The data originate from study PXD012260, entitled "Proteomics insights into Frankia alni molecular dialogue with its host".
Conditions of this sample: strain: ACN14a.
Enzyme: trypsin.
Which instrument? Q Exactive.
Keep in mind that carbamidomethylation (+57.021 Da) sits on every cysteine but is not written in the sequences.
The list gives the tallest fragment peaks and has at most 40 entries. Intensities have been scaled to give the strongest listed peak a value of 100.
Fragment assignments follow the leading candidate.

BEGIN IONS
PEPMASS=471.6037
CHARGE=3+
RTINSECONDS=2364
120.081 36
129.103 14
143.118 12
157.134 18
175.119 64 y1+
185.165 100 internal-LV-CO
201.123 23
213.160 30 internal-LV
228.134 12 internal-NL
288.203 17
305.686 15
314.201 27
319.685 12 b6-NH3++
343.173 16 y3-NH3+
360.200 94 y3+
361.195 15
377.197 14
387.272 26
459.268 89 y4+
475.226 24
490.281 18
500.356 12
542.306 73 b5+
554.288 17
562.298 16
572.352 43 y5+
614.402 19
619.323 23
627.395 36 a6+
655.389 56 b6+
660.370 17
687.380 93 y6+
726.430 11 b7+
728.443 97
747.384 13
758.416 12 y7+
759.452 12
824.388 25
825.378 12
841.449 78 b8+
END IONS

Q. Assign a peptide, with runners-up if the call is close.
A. LRTGNLADLVANR [secure]

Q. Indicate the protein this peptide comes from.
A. Transaldolase (tal, Q0RH18), residues 25 to 37.

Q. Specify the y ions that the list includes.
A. y1, y3, y4, y5, y6 and y7.

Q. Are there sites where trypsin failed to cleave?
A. Uncut after R2; total 1.

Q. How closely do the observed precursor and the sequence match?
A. Computed m/z 471.6038, giving -0.2 ppm error.